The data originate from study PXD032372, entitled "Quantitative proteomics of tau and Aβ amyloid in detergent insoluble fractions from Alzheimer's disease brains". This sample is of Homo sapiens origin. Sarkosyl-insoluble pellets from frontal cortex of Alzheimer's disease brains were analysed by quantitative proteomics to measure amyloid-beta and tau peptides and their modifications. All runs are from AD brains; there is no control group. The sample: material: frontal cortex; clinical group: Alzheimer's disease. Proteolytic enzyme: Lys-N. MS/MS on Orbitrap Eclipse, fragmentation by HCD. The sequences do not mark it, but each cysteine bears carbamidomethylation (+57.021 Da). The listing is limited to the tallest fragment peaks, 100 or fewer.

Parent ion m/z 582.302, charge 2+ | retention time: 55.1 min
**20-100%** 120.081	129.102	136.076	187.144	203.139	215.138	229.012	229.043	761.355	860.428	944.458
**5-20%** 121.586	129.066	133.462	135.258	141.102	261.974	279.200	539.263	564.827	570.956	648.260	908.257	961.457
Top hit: KM(+15.99)QEDLVTLA, probable
Share of listed intensity explained: 25% | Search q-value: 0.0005 | From protein: Voltage-dependent calcium channel subunit alpha-2/delta-1 (CACNA2D1, P54289) | Taxon: Homo sapiens
Fragment ions: b6 = 761.355, b7 = 860.428, y2 = 203.139, b8-NH3 = 944.458, b5 = 648.260, b8 = 961.457